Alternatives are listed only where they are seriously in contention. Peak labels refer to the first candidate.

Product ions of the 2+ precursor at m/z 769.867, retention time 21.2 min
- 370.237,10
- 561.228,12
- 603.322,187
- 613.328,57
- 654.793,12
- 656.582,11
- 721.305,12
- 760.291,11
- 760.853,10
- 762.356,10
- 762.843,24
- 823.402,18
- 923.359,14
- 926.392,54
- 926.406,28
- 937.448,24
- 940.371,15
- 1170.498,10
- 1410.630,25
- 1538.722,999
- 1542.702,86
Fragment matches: y8 at 926.406 | y13 at 1410.630 | b6 at 613.328 | b8-H2O at 823.402 | precursor-H2O++ at 760.853 | precursor at 1538.722
Likeliest peptide: KQLAGDPMSGDTYR, probability 60%; another sequence or form, probability 40%
Precursor neutral mass: 1537.719 Da

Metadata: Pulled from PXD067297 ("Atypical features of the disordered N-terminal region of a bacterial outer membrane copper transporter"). Sample: Caulobacter vibrioides NA1000. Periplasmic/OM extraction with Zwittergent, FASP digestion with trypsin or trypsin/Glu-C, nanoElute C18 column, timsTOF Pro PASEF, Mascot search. Sample conditions: strain: NA1000; medium: PYE. The proteins underwent trypsin digestion. Spectra were acquired on timsTOF Pro.